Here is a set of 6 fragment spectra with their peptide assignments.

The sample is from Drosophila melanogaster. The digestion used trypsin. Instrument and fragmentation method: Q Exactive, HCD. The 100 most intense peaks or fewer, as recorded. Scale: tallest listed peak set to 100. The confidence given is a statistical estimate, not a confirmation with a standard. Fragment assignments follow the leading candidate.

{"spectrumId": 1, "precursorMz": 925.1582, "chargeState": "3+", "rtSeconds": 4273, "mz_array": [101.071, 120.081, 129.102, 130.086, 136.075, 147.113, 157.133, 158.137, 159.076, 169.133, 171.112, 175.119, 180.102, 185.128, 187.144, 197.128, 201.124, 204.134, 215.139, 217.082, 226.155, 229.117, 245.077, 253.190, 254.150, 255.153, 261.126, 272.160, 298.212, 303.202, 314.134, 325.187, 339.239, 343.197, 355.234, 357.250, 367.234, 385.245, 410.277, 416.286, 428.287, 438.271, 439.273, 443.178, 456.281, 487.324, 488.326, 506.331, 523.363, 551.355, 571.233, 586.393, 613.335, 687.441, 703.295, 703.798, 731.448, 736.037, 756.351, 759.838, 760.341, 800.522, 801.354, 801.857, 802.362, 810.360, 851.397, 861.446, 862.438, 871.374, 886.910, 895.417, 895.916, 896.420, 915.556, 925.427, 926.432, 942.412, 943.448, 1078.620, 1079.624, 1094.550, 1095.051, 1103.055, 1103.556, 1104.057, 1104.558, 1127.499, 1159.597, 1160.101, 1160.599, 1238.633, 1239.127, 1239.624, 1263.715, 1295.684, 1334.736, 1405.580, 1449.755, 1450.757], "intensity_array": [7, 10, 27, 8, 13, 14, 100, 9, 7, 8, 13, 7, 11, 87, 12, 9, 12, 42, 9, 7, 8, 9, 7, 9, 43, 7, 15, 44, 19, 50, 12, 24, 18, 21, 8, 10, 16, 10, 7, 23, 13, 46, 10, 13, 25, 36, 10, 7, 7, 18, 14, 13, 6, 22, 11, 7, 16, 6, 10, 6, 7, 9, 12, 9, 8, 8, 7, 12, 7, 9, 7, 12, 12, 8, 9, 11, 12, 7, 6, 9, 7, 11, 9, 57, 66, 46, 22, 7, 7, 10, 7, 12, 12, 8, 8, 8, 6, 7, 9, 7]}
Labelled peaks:
| m/z | ion |
|---|---|
| 147.11 | y1 +K |
| 204.13 | y2 +G |
| 303.20 | y3 +V |
| 416.29 | y4 +I |
| 487.32 | y5 +A |
| 586.39 | y6 +V |
| 687.44 | y7 +T |
| 800.52 | y8 +I |
| 915.56 | y9 +D |
| 1078.62 | y10 +Y |
| 1334.74 | y13 +AGQ |
| 1449.76 | y14 +D |
| 1103.06 | y21 2+ |
| 1159.60 | y22 2+ +L |
| 1238.63 | y24 2+ +GT |
| 185.13 | b2 +AI |
| 298.21 | b3 +L |
| 355.23 | b4 +G |
| 456.28 | b5 +T |
| 1094.55 | b21 2+ |
| 129.10 | y1-H2O |
| 130.09 | y1-NH3 |
| 438.27 | b5-H2O |
| 551.36 | b6-H2O |
| 157.13 | a2 |
| 428.29 | a5 |
| 159.08 | int(GT) |
| 171.11 | int(LG) |
| 187.14 | int(TL-CO) |
| 197.13 | int(TL-H2O) |
| 201.12 | int(TV) |
| 215.14 | int(TL) |
| 217.08 | int(TD) |
| 229.12 | int(DI) |
| 245.08 | int(DE) |
| 254.15 | int(LGT-H2O) |
| 272.16 | int(LGT) |
| 314.13 | int(PTD) |
| 385.25 | int(ILGT) |
| 443.18 | int(PTDE) |
| 571.23 | int(PTDEQ) |
| 101.07 | Q immonium |
| 136.08 | Y immonium |
| 158.14 | a2 M+1 |
| 255.15 | int(LGT-H2O) M+1 |
| 439.27 | b5-H2O M+1 |
| 488.33 | y5 M+1 |
| 1079.62 | y10 M+1 |
| 1095.05 | b21 2+ M+1 |
| 1103.56 | y21 2+ M+1 |
| 1104.06 | y21 2+ M+2 |
| 1104.56 | y21 2+ M+3 |
| 1160.10 | y22 2+ M+1 |
| 1160.60 | y22 2+ M+2 |
| 1239.13 | y24 2+ M+1 |
| 1239.62 | y24 2+ M+2 |
| 1450.76 | y14 M+1 |
Proposed sequence: AILGTLPTDEQGKDAGQYDITVAIVGK [near certain, 99%]
Molecular formula: C122H201N31O42 | Precursor mass error: -0.6 ppm | Bond coverage: 17 of 26 | Taxon: Drosophila melanogaster | Measured neutral mass: 2772.453 Da

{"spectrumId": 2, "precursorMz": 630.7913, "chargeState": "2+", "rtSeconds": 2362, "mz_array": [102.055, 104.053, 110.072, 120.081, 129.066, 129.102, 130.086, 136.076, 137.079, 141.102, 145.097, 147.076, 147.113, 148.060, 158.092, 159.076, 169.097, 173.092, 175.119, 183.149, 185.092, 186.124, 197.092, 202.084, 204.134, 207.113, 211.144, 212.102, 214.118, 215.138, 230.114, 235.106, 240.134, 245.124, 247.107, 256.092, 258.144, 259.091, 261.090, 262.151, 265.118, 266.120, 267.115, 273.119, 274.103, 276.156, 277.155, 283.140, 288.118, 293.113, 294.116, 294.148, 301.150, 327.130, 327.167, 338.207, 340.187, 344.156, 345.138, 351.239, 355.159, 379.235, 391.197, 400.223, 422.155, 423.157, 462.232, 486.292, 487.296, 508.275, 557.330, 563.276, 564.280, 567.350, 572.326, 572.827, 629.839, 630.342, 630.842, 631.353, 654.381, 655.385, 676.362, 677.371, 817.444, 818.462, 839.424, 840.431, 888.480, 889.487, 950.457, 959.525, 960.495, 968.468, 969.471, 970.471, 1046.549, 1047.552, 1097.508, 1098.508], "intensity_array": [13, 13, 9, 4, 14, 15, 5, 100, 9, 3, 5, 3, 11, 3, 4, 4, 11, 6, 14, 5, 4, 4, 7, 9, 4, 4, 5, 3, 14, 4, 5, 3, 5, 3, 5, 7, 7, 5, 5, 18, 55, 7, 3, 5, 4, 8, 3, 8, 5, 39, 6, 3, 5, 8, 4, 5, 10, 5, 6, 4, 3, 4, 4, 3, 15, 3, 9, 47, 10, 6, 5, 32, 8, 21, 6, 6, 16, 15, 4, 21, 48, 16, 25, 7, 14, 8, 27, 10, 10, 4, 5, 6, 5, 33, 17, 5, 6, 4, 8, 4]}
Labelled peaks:
| m/z | ion |
|---|---|
| 175.12 | y1 +R |
| 262.15 | y2 +S |
| 391.20 | y3 +E |
| 462.23 | y4 +A |
| 563.28 | y5 +T |
| 676.36 | y6 +L |
| 839.42 | y7 +Y |
| 968.47 | y8 +E |
| 1097.51 | y9 +E |
| 293.11 | b2 +YE |
| 422.16 | b3 +E |
| 158.09 | y1-NH3 |
| 245.12 | y2-NH3 |
| 950.46 | y8-H2O |
| 265.12 | a2 |
| 145.10 | int(TA-CO) |
| 173.09 | int(TA) |
| 215.14 | int(LT) |
| 259.09 | int(EE) |
| 277.16 | int(YL) |
| 288.12 | int(AES) |
| 102.06 | E immonium |
| 136.08 | Y immonium |
| 137.08 | Y immonium M+1 |
| 266.12 | a2 M+1 |
| 294.12 | b2 M+1 |
| 423.16 | b3 M+1 |
| 564.28 | y5 M+1 |
| 677.37 | y6 M+1 |
| 840.43 | y7 M+1 |
| 969.47 | y8 M+1 |
| 970.47 | y8 M+2 |
| 1098.51 | y9 M+1 |
Proposed sequence: YEEYLTAESR [near certain, 99%]
Molecular formula: C55H81N13O21 | Precursor mass error: +0.8 ppm | Bond coverage: 9 of 9 | Taxon: Drosophila melanogaster | Measured neutral mass: 1259.568 Da

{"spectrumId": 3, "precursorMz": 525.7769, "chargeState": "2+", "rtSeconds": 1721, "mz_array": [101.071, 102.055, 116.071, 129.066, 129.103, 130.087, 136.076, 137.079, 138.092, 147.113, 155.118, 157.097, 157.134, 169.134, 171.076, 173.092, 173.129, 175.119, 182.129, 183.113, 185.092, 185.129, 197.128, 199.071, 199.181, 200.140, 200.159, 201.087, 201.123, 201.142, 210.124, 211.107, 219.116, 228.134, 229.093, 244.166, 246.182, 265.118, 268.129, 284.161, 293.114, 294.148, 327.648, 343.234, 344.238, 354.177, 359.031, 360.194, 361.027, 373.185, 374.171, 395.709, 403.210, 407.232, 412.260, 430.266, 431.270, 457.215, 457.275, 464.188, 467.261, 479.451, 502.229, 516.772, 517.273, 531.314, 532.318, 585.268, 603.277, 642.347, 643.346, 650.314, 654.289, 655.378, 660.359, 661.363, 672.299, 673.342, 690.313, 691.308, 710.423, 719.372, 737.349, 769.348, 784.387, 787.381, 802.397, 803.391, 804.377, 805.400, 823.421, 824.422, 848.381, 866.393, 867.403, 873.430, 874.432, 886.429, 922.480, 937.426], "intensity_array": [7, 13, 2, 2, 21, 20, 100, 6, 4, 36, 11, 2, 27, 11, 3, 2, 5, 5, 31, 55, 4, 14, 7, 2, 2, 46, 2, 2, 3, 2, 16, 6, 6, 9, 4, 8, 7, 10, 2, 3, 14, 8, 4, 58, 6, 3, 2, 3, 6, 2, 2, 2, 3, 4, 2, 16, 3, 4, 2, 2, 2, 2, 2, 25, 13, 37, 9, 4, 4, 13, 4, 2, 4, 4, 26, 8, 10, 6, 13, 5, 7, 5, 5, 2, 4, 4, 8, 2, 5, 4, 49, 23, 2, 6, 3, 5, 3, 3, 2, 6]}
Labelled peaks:
| m/z | ion |
|---|---|
| 147.11 | y1 +K |
| 246.18 | y2 +V |
| 343.23 | y3 +P |
| 430.27 | y4 +S |
| 531.31 | y5 +T |
| 660.36 | y6 +E |
| 823.42 | y7 +Y |
| 922.48 | y8 +V |
| 228.13 | b2 +QV |
| 129.10 | y1-H2O |
| 130.09 | y1-NH3 |
| 412.26 | y4-H2O |
| 642.35 | y6-H2O |
| 403.21 | y7-H2O 2+ |
| 210.12 | b2-H2O |
| 211.11 | b2-NH3 |
| 373.19 | b3-H2O |
| 374.17 | b3-NH3 |
| 502.23 | b4-H2O |
| 603.28 | b5-H2O |
| 690.31 | b6-H2O |
| 886.43 | b8-H2O |
| 101.07 | a1 |
| 200.14 | a2 |
| 516.77 | prec-H2O 2+ |
| 157.10 | int(SP-CO) |
| 169.13 | int(PV-CO) |
| 185.09 | int(SP) |
| 197.13 | int(PV) |
| 265.12 | int(YE-CO) |
| 284.16 | int(SPV) |
| 293.11 | int(YE) |
| 102.06 | E immonium |
| 136.08 | Y immonium |
| 137.08 | Y immonium M+1 |
| 344.24 | y3 M+1 |
| 431.27 | y4 M+1 |
| 517.27 | prec-H2O 2+ M+1 |
| 532.32 | y5 M+1 |
| 643.35 | y6-H2O M+1 |
| 661.36 | y6 M+1 |
| 824.42 | y7 M+1 |
Proposed sequence: QVYETSPVK [near certain, 99%]
Molecular formula: C47H75N11O16 | Precursor mass error: -0.1 ppm | Bond coverage: 8 of 8 | Taxon: Drosophila melanogaster | Measured neutral mass: 1049.539 Da

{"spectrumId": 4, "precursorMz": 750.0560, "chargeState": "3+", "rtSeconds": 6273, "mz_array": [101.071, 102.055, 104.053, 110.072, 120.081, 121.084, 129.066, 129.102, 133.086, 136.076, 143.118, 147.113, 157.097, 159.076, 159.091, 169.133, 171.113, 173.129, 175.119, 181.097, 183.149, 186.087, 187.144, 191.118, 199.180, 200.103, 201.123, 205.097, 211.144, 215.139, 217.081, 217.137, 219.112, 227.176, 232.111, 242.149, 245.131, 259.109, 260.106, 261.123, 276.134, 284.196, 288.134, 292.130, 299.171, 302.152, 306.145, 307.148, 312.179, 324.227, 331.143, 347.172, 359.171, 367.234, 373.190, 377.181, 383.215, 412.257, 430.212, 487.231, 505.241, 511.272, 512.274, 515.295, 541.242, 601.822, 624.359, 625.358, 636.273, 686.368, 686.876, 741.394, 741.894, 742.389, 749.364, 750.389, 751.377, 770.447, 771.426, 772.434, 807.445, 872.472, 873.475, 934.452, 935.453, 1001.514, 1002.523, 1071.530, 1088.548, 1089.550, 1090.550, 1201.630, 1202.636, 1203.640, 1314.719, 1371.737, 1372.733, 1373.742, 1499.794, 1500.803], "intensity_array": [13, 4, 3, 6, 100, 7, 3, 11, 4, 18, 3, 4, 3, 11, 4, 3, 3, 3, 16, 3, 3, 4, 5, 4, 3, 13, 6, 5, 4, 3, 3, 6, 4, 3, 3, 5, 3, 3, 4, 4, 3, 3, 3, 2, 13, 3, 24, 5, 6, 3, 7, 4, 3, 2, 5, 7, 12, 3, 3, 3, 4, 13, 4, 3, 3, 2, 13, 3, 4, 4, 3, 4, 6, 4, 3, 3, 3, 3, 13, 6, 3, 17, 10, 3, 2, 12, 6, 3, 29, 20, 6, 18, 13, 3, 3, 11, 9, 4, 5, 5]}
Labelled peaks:
| m/z | ion |
|---|---|
| 175.12 | y1 +R |
| 312.18 | y2 +H |
| 383.22 | y3 +A |
| 511.27 | y4 +Q |
| 624.36 | y5 +L |
| 771.43 | y6 +F |
| 872.47 | y7 +T |
| 1001.51 | y8 +E |
| 1088.55 | y9 +S |
| 1201.63 | y10 +L |
| 1314.72 | y11 +L |
| 1371.74 | y12 +G |
| 686.37 | y12 2+ |
| 1499.79 | y13 +Q |
| 159.08 | b2 +TG |
| 306.15 | b3 +F |
| 377.18 | b4 +A |
| 505.24 | b5 +Q |
| 934.45 | b9 |
| 1071.53 | y9-NH3 |
| 741.39 | y13-H2O 2+ |
| 741.89 | y13-NH3 2+ |
| 288.13 | b3-H2O |
| 359.17 | b4-H2O |
| 487.23 | b5-H2O |
| 143.12 | int(GL-CO) |
| 171.11 | int(GL) |
| 173.13 | int(LS-CO) |
| 186.09 | int(QG) |
| 191.12 | int(FA-CO) |
| 199.18 | int(LL-CO) |
| 200.10 | int(AQ) |
| 201.12 | int(LS) |
| 205.10 | int(GF) |
| 217.08 | int(SE) |
| 217.14 | int(MI-CO) |
| 219.11 | int(FA) |
| 227.18 | int(LL) |
| 232.11 | int(QM-CO) |
| 242.15 | int(IQ) |
| 245.13 | int(MI) |
| 260.11 | int(QM) |
| 276.13 | int(GFA) |
| 284.20 | int(GLL) |
| 299.17 | int(IQG) |
| 331.14 | int(AQM) |
| 347.17 | int(FAQ) |
| 373.19 | int(QMI) |
| 412.26 | int(IQGL) |
| 430.21 | int(MIQG) |
| 101.07 | Q immonium |
| 102.06 | E immonium |
| 104.05 | M immonium |
| 110.07 | H immonium |
| 120.08 | F immonium |
| 121.08 | F immonium M+1 |
| 307.15 | b3 M+1 |
| 512.27 | y4 M+1 |
| 625.36 | y5 M+1 |
| 686.88 | y12 2+ M+1 |
| 742.39 | y13-NH3 2+ M+1 |
| 772.43 | y6 M+1 |
| 873.48 | y7 M+1 |
| 935.45 | b9 M+1 |
| 1002.52 | y8 M+1 |
| 1089.55 | y9 M+1 |
| 1090.55 | y9 M+2 |
| 1202.64 | y10 M+1 |
| 1203.64 | y10 M+2 |
| 1372.73 | y12 M+1 |
| 1373.74 | y12 M+2 |
| 1500.80 | y13 M+1 |
Proposed sequence: TGFAQMIQGLLSETFLQAHR [near certain, 99%]
Molecular formula: C100H158N28O29S | Precursor mass error: -0.4 ppm | Bond coverage: 17 of 19 | Taxon: Drosophila melanogaster | Measured neutral mass: 2247.146 Da

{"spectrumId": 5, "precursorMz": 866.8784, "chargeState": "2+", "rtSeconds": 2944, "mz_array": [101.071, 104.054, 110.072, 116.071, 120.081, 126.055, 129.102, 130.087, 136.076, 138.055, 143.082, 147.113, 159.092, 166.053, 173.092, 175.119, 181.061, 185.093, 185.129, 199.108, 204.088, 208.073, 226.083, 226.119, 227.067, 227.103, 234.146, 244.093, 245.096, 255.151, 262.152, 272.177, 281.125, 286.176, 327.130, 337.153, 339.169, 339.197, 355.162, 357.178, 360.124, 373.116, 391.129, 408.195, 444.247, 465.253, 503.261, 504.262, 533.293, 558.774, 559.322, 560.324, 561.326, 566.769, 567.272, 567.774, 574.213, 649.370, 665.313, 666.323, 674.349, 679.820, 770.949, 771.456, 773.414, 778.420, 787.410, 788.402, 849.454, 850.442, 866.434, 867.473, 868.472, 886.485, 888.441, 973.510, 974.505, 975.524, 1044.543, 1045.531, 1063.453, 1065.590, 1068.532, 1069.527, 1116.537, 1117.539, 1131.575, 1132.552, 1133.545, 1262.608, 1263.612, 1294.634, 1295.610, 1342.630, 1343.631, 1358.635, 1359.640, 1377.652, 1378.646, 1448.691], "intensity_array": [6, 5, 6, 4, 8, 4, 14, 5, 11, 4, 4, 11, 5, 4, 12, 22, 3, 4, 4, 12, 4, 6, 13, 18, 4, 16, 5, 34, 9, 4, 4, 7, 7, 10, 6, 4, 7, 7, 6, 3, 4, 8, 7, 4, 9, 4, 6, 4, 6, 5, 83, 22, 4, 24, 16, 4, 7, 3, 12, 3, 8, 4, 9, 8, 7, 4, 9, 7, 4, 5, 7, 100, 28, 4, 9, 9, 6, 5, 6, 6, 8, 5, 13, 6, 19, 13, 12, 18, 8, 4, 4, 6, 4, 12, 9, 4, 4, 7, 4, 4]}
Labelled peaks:
| m/z | ion |
|---|---|
| 175.12 | y1 +R |
| 262.15 | y2 +S |
| 559.32 | y5 +PSL |
| 674.35 | y6 +D |
| 773.41 | y7 +V |
| 888.44 | y8 +D |
| 1116.54 | y10 +PM |
| 558.77 | y10 2+ |
| 1342.63 | y12 +PE |
| 244.09 | b2 +EN |
| 391.13 | b3 +M(+15.99) |
| 226.08 | b2-H2O |
| 227.07 | b2-NH3 |
| 327.13 | b3-CH4SO |
| 373.12 | b3-H2O |
| 104.05 | M immonium |
| 245.10 | b2 M+1 |
| 560.32 | y5 M+1 |
| 561.33 | y5 M+2 |
| 1117.54 | y10 M+1 |
| 1343.63 | y12 M+1 |
Proposed sequence: ENM(+15.99)PEPMDVDPSLSR [near certain, 99%]
Molecular formula: C70H113N19O28S2 | Precursor mass error: -1.2 ppm | Bond coverage: 9 of 14 | Taxon: Drosophila melanogaster | Measured neutral mass: 1731.742 Da

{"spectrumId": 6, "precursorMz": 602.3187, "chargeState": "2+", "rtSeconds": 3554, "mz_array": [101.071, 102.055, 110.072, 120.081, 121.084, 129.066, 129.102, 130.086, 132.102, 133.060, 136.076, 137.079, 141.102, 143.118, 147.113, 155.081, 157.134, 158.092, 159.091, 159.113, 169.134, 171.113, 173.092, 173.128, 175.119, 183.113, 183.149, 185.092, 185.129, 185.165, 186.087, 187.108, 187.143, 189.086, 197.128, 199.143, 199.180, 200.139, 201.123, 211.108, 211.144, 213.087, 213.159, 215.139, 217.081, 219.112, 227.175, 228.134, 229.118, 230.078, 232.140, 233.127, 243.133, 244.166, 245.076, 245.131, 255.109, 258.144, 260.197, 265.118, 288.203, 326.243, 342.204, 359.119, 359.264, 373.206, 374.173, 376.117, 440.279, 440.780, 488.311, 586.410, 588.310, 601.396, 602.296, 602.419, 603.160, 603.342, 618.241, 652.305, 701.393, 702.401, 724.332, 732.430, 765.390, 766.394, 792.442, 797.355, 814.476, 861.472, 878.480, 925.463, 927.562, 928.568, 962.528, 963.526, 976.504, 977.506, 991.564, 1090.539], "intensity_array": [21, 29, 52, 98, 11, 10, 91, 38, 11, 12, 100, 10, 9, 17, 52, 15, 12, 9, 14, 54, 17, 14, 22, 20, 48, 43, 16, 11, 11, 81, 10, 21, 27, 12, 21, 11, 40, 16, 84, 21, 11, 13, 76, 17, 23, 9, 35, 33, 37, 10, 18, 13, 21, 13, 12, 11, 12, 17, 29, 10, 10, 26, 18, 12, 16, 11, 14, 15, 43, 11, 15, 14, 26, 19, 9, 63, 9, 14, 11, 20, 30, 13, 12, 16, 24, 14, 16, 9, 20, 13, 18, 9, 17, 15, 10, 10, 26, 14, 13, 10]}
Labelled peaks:
| m/z | ion |
|---|---|
| 147.11 | y1 +K |
| 260.20 | y2 +I |
| 359.26 | y3 +V |
| 488.31 | y4 +E |
| 732.43 | y6 +ML |
| 861.47 | y7 +E |
| 976.50 | y8 +D |
| 1090.54 | y9 +N |
| 228.13 | b2 +LN |
| 129.10 | y1-H2O |
| 130.09 | y1-NH3 |
| 211.11 | b2-NH3 |
| 200.14 | a2 |
| 102.06 | E immonium |
| 977.51 | y8 M+1 |
Proposed sequence: LNDEMLEVIK [very likely, 90%]
Molecular formula: C52H90N12O18S | Precursor mass error: +1.0 ppm | Bond coverage: 8 of 9 | Taxon: Drosophila melanogaster | Measured neutral mass: 1202.623 Da